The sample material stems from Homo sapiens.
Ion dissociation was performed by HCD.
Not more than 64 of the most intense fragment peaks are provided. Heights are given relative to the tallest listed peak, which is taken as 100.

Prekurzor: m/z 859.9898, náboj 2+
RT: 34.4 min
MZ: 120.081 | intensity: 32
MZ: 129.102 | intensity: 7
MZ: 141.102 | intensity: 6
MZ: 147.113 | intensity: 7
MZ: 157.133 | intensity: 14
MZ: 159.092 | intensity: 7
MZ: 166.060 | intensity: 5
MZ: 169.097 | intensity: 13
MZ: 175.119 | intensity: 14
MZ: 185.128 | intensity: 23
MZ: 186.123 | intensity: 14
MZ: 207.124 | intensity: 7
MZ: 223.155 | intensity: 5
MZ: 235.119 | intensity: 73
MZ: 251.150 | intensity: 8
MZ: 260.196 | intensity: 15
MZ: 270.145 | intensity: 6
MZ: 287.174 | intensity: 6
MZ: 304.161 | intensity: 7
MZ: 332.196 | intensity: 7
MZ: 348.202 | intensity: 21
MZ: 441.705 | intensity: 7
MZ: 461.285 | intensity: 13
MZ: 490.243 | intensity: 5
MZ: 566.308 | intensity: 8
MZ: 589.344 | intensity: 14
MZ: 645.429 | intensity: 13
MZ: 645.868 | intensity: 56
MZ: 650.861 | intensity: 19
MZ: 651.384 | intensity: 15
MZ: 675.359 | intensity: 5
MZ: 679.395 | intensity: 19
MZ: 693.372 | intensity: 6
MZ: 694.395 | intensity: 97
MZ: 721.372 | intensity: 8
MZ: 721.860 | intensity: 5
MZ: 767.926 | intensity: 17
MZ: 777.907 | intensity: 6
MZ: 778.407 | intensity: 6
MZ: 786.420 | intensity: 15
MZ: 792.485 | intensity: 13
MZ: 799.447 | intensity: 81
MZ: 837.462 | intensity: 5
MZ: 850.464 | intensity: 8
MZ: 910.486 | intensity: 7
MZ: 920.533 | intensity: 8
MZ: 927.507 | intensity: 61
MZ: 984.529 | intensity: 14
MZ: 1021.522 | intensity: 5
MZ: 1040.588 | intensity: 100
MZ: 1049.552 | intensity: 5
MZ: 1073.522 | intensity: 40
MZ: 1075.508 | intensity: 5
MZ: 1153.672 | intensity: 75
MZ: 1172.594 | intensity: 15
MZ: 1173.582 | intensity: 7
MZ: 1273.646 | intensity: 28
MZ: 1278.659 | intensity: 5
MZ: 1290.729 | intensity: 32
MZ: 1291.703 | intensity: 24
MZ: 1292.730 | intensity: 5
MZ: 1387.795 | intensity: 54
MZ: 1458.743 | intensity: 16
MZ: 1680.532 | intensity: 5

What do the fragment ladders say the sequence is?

The neutral mass calculated from the precursor m/z 859.9898 and charge 2+ is 1717.965 Da.

Reading the y ions from the C-terminus, with water plus a proton (19.018) as the start:
y1 175.119: +156.101 = R
y2 304.161: +129.042 = E
y3 490.243: +186.082 = W
y(n) 799.447: +309.204 = an unassigned stretch
y(n) 927.507: +128.060 = Q
y(n) 1040.588: +113.081 = L/I
y(n) 1153.672: +113.084 = L/I
y(n) 1290.729: +137.057 = H
y(n) 1387.795: +97.066 = P
MH+ exceeds the last y ion by 331.18, corresponding to an unassigned stretch

b ions read from the N-terminal end; the starting point is a proton (1.007):
b2 185.128: +184.121 = a gap that fits A + L/I (order open)
b3 332.196: +147.068 = F
b5 566.308: +234.112 = a gap that fits A + Y, or F + S, or H + P (order open)
b6 679.395: +113.087 = L/I
b7 792.485: +113.090 = L/I
b8 920.533: +128.048 = Q

Together the steps give [184.121]FPHLLQ[309.204]WER, with each open stretch written as its mass. Mass does not tell L from I, so L stands for either.

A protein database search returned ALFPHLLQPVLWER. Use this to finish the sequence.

AL weighs 184.121, for the gap of 184.121.
PVL weighs 309.205, for the gap of 309.204.
The peptide's calculated mass is 1717.967 Da.

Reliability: 99%
Explained peaks:
175.119,y1
304.161,y2
490.243,y3
799.447,y6
927.507,y7
1040.588,y8
1153.672,y9
1290.729,y10
645.868,y10++
1387.795,y11
694.395,y11++
767.926,y12++
185.128,b2
332.196,b3
566.308,b5
679.395,b6
792.485,b7
920.533,b8
910.486,y7-NH3
157.133,a2
207.124,int. PH-CO
223.155,int. HL-CO
235.119,int. PH
251.150,int. HL
348.202,int. PHL
461.285,int. PHLL
589.344,int. PHLLQ
120.081,Imm-F
159.092,Imm-W